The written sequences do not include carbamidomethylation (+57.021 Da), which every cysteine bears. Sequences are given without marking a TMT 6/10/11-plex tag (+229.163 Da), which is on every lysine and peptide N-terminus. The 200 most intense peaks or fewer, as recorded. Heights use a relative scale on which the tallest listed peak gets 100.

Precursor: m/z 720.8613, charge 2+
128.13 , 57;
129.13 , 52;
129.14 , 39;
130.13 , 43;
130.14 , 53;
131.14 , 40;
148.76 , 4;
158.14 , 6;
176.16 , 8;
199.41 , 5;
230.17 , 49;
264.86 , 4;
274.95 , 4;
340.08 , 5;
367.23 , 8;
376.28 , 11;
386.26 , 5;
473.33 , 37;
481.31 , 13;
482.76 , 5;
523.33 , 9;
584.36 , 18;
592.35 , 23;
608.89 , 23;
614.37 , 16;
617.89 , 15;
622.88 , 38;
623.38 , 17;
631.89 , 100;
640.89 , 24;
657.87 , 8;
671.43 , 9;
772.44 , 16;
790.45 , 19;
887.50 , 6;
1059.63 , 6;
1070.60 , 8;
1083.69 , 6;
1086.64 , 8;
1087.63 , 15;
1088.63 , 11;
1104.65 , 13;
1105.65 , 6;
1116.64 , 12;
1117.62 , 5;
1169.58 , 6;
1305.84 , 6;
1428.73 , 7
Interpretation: HRS(+79.97)PT(+79.97)PK
How sure: 90%
PTMs: phosphorylation on S3 and phosphorylation on T5
Molecular formula: C51[13C]8H101N15[15N]2O20P2
Bonds covered: 4 of 6
Source protein: Serine/arginine repetitive matrix protein 2 (SRRM2, Q9UQ35)
Order not fixed by the main ion series: S3-T5
Marked peaks: 128.13 (tag reporter), 129.13 (tag reporter), 129.14 (tag reporter), 130.13 (tag reporter), 130.14 (tag reporter), 131.14 (tag reporter), 230.17 (cleaved tag), 367.23 (b1), 376.28 (y1), 473.33 (y2), 523.33 (b2), 592.35 (b3-98)

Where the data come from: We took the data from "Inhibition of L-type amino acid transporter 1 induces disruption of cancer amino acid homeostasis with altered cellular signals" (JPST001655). Sample organism: Homo sapiens. The sample: material: biliary tract cancer cells; strain: KKU-100; time: 30 min; extract: Fe(III)-IMAC phosphopeptide enrichment. Enzymatic digestion was performed using trypsin. The peptides were measured on Q Exactive.